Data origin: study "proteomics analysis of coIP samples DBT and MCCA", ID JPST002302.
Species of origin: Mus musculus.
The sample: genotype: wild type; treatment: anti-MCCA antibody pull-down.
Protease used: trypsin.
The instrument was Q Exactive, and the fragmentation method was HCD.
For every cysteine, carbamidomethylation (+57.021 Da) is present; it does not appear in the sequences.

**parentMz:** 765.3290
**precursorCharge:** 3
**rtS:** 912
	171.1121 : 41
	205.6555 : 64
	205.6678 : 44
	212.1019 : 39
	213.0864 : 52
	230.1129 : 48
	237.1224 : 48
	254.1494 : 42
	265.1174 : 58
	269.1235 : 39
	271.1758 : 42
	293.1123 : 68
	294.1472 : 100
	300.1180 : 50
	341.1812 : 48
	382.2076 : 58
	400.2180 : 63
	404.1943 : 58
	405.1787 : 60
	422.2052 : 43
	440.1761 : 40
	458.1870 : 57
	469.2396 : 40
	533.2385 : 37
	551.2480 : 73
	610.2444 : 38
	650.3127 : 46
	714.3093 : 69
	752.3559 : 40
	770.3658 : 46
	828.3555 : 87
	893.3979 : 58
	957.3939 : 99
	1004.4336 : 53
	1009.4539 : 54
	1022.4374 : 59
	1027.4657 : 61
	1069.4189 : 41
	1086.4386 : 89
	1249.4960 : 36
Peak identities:
294.1472: y2 +M(ox)K
422.2052: y3 +Q
551.2480: y4 +E
714.3093: y5 +Y
828.3555: y6 +N
957.3939: y7 +E
1086.4386: y8 +Q(deam)
1249.4960: y9 +Y
171.1121: b2 +LG
400.2180: b4 +TQ
770.3658: b8
404.1943: y3-H2O
405.1787: y3-NH3
533.2385: y4-H2O
650.3127: y5-CH4SO
893.3979: y7-CH4SO
1022.4374: y8-CH4SO
1069.4189: y8-NH3
254.1494: b3-H2O
382.2076: b4-H2O
752.3559: b8-H2O
1027.4657: b11-H2O
212.1019: TQ-H2O internal
213.0864: PD internal
230.1129: TQ internal
237.1224: TY-CO internal
265.1174: TY internal
293.1123: YQ(deam) internal
300.1180: PDS internal
458.1870: PDSAS internal
Likeliest peptide: LGTQPDSASSTYQ(deam)ENYEQM(ox)K (prob. 98%)
PTMs: deamidation on Q13 and oxidation on M19 | Formula: C95H144N24O40S | Calculated monoisotopic mass: 2292.9692 Da | Cleavages seen: 11 of 19 | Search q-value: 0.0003 | Protein: Methylcrotonoyl-CoA carboxylase beta chain, mitochondrial (Mccc2, Q3ULD5) | Protein positions: 31-50 | Measured neutral mass: 2292.965 Da | Residues the ladder does not order: L1-G2, T3-Q4, P5-A8, S9-T11, M19-K20